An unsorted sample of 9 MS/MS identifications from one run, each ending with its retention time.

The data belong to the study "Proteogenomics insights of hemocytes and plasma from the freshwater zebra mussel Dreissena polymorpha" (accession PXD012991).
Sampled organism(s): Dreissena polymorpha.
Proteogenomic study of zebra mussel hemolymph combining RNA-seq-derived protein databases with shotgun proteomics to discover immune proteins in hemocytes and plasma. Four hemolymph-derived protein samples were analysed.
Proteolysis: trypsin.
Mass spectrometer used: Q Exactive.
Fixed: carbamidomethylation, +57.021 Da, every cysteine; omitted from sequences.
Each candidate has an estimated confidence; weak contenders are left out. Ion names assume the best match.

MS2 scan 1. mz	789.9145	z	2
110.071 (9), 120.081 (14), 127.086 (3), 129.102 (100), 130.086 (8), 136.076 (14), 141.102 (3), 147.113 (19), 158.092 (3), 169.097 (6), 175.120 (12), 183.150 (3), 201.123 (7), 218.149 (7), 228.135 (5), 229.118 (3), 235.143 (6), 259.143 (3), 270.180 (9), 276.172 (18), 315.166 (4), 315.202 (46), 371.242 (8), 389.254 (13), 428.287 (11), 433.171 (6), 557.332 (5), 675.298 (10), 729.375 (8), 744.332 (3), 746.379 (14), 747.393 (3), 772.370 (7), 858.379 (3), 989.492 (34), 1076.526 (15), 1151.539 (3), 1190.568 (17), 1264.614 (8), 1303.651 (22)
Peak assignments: 120.08 F immonium, 129.10 y(1)-H2O, 130.09 y(1)-NH3, 136.08 Y immonium, 141.10 int(PA-CO), 147.11 y(1), 169.10 int(PA), 201.12 y(2)-NH3, 218.15 y(2), 228.14 int(LN), 259.14 b(2)-NH3, 276.17 b(2), 315.17 int(LNS), 315.20 y(3), 371.24 b(3)-H2O, 389.25 b(3), 428.29 y(4), 433.17 int(PYGD), 557.33 y(5), 675.30 int(PYGDEL), 729.38 y(7), 989.49 y(9), 1076.53 y(10), 1151.54 b(10), 1190.57 y(11), 1264.61 b(11), 1303.65 y(12)
Peptide: FKLNSPYGDELPAK
Match confidence: 99%
Alternative assignments: none
tR = 50.9 min

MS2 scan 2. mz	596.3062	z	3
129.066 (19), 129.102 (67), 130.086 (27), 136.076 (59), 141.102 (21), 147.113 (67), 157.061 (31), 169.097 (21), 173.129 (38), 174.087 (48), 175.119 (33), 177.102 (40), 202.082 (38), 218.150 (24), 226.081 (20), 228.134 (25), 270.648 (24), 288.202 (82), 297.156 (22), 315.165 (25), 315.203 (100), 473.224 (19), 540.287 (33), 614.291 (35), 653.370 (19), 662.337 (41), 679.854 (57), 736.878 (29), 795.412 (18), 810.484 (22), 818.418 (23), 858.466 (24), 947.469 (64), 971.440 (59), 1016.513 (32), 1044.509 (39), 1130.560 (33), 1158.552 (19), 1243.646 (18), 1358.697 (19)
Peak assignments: 129.10 y(1)-H2O, 130.09 y(1)-NH3, 147.11 y(1), 174.09 a(2), 202.08 b(2), 218.15 y(2), 297.16 b(3)-H2O, 315.17 b(3), 315.20 y(3), 679.85 y(11)^2, 736.88 y(12)^2, 818.42 y(7), 1243.65 y(10)-H2O, 1358.70 y(11)
Peptide: NSLNPTWRPFCVPAK
Match confidence: 99%
Alternative assignments: none
Probable co-eluting peptide: VRNDELEDYLHDIR [z=3] - 175.12 y(1), 288.20 y(2), 540.29 y(4), 614.29 b(5), 653.37 y(5), 971.44 b(8)
tR = 58.3 min

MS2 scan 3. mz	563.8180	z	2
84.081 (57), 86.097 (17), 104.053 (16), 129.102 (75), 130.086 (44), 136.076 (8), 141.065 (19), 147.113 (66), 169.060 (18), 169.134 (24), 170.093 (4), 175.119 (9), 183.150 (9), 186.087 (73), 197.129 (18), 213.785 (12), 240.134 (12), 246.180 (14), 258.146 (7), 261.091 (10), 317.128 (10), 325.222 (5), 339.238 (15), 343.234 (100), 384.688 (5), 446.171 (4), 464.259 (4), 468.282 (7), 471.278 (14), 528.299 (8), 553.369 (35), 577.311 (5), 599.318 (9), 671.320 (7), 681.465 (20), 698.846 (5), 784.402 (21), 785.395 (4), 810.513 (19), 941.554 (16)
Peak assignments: 84.08 K-NH3 immonium, 86.10 L/I immonium, 104.05 M immonium, 129.10 y(1)-H2O, 130.09 y(1)-NH3, 147.11 y(1), 169.06 b(2)-NH3, 169.13 int(PV-CO), 186.09 b(2), 197.13 int(PV), 240.13 int(EK-H2O), 246.18 y(2), 258.15 int(EK), 261.09 int(ME), 317.13 b(3), 325.22 y(3)-H2O, 339.24 int(KPI), 343.23 y(3), 446.17 b(4), 468.28 int(EKPI), 471.28 y(8)^2, 528.30 y(9)^2, 553.37 y(5), 671.32 b(6), 681.47 y(6), 784.40 b(7), 810.51 y(7), 941.55 y(8)
Peptide: ANMEKPIPVK
Match confidence: 99%
Alternative assignments: none
tR = 25.6 min

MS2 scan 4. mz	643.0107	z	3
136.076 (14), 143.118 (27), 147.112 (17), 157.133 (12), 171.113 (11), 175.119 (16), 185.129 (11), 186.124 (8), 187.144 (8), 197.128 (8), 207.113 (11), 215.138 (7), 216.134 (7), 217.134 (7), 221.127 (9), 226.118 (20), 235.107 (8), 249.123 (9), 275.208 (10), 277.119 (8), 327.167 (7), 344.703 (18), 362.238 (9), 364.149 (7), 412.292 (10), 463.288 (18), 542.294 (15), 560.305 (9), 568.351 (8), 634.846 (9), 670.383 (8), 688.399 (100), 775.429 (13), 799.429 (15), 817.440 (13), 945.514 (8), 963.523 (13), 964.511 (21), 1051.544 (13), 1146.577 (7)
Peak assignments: 143.12 a(2), 147.11 y(1), 171.11 b(2), 187.14 int(LT-CO), 197.13 int(LT-H2O), 207.11 int(SF-CO), 215.14 int(LT), 216.13 int(SK), 221.13 int(TF-CO), 226.12 int(PQ), 235.11 int(SF), 249.12 int(TF), 275.21 y(2), 277.12 int(FE), 327.17 int(PQT), 344.70 y(6)^2, 362.24 y(3), 364.15 int(TFD), 412.29 b(4), 463.29 y(4), 542.29 int(PQTSK), 670.38 y(6)-H2O, 688.40 y(6), 775.43 b(7), 799.43 y(7)-H2O, 817.44 y(7), 945.51 b(9)-H2O, 963.52 b(9), 964.51 y(8), 1051.54 y(9)
Peptide: GLKLTFDTSFEPQTSKK
Match confidence: 99%
Alternative assignments: none
tR = 53.8 min

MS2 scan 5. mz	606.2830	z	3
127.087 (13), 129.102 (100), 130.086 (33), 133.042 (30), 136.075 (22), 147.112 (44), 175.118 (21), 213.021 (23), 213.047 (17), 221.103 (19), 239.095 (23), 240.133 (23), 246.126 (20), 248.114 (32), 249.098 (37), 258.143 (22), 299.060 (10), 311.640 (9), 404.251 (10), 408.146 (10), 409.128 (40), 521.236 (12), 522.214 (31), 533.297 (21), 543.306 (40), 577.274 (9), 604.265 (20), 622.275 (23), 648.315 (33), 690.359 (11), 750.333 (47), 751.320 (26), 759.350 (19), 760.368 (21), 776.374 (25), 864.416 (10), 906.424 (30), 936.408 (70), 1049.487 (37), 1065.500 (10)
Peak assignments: 129.10 y(1)-H2O, 130.09 y(1)-NH3, 133.04 C(cam) immonium, 147.11 y(1), 248.11 b(2)-H2O, 249.10 b(2)-NH3, 258.14 y(2)-H2O, 311.64 b(5)-H2O^2, 404.25 y(3), 408.15 b(3)-H2O, 409.13 b(3)-NH3, 521.24 b(8)^2, 522.21 b(4)-NH3, 533.30 y(4), 622.28 b(5)-H2O, 648.32 y(5), 750.33 b(6)-H2O, 751.32 b(6)-NH3, 759.35 y(6)-NH3, 776.37 y(6), 864.42 b(7)-NH3, 936.41 y(7), 1049.49 y(8)
Peptide: QHCLTQICQDEKEK
Match confidence: 99%
Alternative assignments: none
tR = 21.7 min

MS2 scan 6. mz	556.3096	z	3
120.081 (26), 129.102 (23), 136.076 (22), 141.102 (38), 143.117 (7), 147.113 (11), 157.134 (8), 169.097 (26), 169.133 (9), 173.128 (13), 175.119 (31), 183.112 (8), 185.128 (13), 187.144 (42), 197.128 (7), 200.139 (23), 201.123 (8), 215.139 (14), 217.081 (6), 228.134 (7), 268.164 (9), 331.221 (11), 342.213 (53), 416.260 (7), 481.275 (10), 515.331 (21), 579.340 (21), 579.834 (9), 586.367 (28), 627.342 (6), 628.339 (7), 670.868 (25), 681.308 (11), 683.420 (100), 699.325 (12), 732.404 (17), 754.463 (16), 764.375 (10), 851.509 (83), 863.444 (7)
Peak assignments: 141.10 int(PA-CO), 169.10 int(PA), 173.13 int(TV-CO), 175.12 y(1), 183.11 int(TV-H2O), 187.14 a(2), 197.13 b(2)-H2O, 200.14 int(VQ-CO), 201.12 int(TV), 215.14 b(2), 228.13 int(VQ), 268.16 int(VPA), 342.21 y(6)^2, 416.26 y(3), 515.33 y(4), 586.37 y(5), 683.42 y(6), 699.33 b(7)-H2O, 754.46 y(7), 851.51 y(8)
Peptide: TIENTGTVPAPAVQIR
Match confidence: 99%
Alternative assignments: none
tR = 53.0 min

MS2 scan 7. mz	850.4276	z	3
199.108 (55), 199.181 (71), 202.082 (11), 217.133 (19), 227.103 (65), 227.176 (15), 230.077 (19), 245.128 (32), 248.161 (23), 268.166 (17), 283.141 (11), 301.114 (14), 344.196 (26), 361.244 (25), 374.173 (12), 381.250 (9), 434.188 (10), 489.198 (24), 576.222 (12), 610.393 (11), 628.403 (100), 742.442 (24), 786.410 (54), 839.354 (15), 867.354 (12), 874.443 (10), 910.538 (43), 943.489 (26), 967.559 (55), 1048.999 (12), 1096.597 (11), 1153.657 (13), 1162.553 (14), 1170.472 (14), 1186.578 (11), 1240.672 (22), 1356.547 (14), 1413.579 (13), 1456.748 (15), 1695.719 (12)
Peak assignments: 199.11 int(PE-CO), 199.18 a(2), 227.10 int(PE), 227.18 b(2), 248.16 y(2), 268.17 int(PGL), 283.14 int(PAN), 361.24 y(3), 374.17 int(PEF), 381.25 int(PGLL), 489.20 int(PEFD), 610.39 y(6)-H2O, 628.40 y(6), 742.44 y(7), 874.44 y(17)^2, 910.54 y(9), 967.56 y(10), 1049.00 y(20)^2, 1162.55 b(11)-H2O, 1240.67 y(12), 1456.75 y(14)
Peptide: IIPEFDSPGHSESWGPANPGLLTK
Match confidence: 99%
Alternative assignments: none
tR = 71.4 min

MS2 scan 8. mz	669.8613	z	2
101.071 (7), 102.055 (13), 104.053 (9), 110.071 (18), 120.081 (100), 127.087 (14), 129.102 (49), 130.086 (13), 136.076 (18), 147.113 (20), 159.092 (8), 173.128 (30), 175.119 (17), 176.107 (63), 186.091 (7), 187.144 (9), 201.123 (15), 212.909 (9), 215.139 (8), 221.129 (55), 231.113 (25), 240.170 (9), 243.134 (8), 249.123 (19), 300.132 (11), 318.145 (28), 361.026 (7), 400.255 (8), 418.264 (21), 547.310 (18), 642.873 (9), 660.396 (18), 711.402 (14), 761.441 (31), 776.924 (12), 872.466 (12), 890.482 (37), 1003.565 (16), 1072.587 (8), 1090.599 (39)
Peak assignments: 102.06 E immonium, 120.08 F immonium, 129.10 y(1)-H2O, 130.09 y(1)-NH3, 147.11 y(1), 173.13 int(SL-CO), 187.14 int(TL-CO), 201.12 int(SL), 215.14 int(TL), 221.13 a(2), 231.11 b(2)-H2O, 243.13 int(LE), 249.12 b(2), 318.15 b(3)-H2O, 400.26 y(4)-H2O, 418.26 y(4), 547.31 y(5), 660.40 y(6), 761.44 y(7), 872.47 y(8)-H2O, 890.48 y(8), 1003.57 y(9), 1072.59 y(10)-H2O, 1090.60 y(10)
Peptide: FTSLETLEGTLK
Match confidence: 99%
Alternative assignments: none
tR = 70.0 min

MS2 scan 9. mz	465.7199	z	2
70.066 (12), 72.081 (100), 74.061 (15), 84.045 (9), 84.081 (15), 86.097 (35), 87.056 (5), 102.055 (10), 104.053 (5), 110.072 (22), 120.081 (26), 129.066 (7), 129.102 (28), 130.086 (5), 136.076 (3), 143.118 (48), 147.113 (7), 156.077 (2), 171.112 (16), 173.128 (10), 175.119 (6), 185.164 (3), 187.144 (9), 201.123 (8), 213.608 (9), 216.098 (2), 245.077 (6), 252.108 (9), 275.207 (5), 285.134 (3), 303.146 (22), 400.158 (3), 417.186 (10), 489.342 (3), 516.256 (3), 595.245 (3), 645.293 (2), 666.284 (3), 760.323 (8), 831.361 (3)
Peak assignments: 72.08 V immonium, 84.05 E-H2O immonium, 87.06 N immonium, 102.06 E immonium, 110.07 H immonium, 120.08 F immonium, 143.12 a(2), 171.11 b(2), 245.08 int(DE), 252.11 int(NH), 285.13 y(2)-H2O, 303.15 y(2), 400.16 y(3)-NH3, 417.19 y(3), 516.26 y(4), 645.29 y(5), 760.32 y(6), 831.36 y(7)
Peptide: VADEVNHF
Match confidence: 99%
Alternative assignments: none
tR = 35.1 min